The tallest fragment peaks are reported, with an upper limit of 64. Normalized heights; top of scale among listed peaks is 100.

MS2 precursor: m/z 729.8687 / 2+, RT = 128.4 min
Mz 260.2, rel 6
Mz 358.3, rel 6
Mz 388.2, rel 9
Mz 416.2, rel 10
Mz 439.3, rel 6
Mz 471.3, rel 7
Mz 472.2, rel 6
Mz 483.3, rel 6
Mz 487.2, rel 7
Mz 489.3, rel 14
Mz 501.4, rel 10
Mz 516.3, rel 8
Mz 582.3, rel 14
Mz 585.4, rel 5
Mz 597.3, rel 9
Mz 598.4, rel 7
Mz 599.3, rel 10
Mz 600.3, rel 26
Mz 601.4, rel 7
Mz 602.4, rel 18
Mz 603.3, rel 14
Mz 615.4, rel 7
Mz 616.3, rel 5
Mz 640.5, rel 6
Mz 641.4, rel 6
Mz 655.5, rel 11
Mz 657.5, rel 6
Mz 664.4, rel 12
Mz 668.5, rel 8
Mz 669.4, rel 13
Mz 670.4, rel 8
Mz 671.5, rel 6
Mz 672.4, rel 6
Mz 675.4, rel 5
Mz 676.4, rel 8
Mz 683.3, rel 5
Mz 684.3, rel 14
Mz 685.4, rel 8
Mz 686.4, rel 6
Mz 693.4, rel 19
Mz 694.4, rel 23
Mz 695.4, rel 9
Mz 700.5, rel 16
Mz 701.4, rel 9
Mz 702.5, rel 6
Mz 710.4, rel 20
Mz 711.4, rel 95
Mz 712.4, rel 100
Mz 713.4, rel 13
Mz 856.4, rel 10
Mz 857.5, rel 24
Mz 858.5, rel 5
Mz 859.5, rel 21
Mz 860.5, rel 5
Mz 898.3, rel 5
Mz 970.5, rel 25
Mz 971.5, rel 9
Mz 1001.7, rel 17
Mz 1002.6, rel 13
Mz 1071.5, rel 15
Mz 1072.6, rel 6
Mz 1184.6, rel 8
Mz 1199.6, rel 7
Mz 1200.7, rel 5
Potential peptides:
#1 EVEELEQLTQQL, 99%
Modifications: none
Calculated mass: 1457.7250 Da
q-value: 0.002
Protein match: Zyxin (ZYX, Q15942)
Neutral mass: 1457.723 Da
Residues whose order the peaks leave open: E1-E3, E6-Q7, Q11-L12
Peak identities:
260.2  y2
358.3  b3
388.2  y3
471.3  y4-H2O
487.2  b4
489.3  y4
582.3  b5-H2O
585.4  y5-NH3
600.3  b5
601.4  b5 M+1
602.4  y5
711.4  b6-H2O
712.4  y6-H2O
857.5  b7
858.5  b7 M+1
859.5  y7
860.5  y7 M+1
970.5  b8
971.5  b8 M+1
1071.5  b9
1072.6  b9 M+1
1199.6  b10
1200.7  b10 M+1

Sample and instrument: Species: Homo sapiens. Sample conditions: material: carotid atherosclerotic plaque tissue; clinical group: carotid atherosclerosis; method: SDS-PAGE in-gel tryptic digest, label-free LC-MS/MS; fraction: gel band 7. Protein digestion was performed with trypsin. Fragmentation: CID. MS2 resolution: low (0.5 m/z tolerance).